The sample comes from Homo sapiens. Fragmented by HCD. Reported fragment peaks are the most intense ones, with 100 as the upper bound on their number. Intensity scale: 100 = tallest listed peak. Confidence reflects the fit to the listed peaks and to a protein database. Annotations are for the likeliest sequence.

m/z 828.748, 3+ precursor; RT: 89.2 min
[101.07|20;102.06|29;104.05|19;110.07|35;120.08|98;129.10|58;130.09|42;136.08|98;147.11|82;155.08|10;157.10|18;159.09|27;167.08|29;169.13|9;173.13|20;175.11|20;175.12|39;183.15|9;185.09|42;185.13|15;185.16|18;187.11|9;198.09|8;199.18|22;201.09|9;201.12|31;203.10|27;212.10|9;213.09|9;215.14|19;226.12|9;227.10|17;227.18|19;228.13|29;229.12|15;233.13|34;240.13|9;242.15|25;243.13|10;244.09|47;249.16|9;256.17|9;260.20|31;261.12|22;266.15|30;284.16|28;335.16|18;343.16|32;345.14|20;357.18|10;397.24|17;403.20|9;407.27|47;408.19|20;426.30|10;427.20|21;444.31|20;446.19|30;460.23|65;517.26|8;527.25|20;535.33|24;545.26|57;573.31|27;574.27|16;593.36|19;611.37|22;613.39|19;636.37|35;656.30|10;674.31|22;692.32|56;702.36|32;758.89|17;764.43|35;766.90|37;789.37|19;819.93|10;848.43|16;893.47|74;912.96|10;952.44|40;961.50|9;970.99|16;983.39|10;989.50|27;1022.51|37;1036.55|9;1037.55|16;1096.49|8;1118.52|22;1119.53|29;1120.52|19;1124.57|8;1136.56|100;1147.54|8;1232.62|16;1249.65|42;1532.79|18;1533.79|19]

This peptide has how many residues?
The peptide is 21 residues long.

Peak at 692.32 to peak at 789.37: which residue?
The residue matching the gap of 97.05 is proline (P), residue mass 97.05.

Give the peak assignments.
101.07 (imm Q), 102.06 (imm E), 120.08 (imm F), 129.10 (y(1)-H2O), 130.09 (y(1)-NH3), 136.08 (imm Y), 147.11 (y(1)), 175.11 (a(2)), 185.09 (b(2)-H2O), 187.11 (internal SV), 203.10 (b(2)), 228.13 (internal QV), 233.13 (internal PY-CO), 244.09 (internal DQ), 260.20 (y(2)), 261.12 (internal PY), 266.15 (internal PSV-H2O), 284.16 (internal PSV), 343.16 (internal DQV), 345.14 (internal TDQ), 357.18 (internal LNE), 397.24 (internal PSVL), 407.27 (y(3)), 408.19 (internal FPY), 446.19 (b(4)), 517.26 (a(5)), 527.25 (b(5)-H2O), 535.33 (y(4)), 545.26 (b(5)), 636.37 (y(5)), 674.31 (b(6)-H2O), 692.32 (b(6)), 764.43 (y(6)), 766.90 (y(13)++), 789.37 (b(7)), 848.43 (y(14)++), 893.47 (y(7)), 952.44 (b(8)), 961.50 (y(16)-H2O++), 1022.51 (y(8)), 1118.52 (b(10)-H2O), 1119.53 (y(9)-NH3), 1136.56 (y(9)), 1232.62 (y(10)-NH3), 1249.65 (y(10)), 1532.79 (y(13)), 1533.79 (y(13) isotope)

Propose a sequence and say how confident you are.
TTDQVFPYPSVLNEEQTQFLK (firm)

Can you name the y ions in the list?
y1, y2, y3, y4, y5, y6, y7, y8, y9, y10, y13 and y14.

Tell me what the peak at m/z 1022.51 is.
m/z 1022.51, ion y(8), the last 8 residues (EEQTQFLK), charge 1+.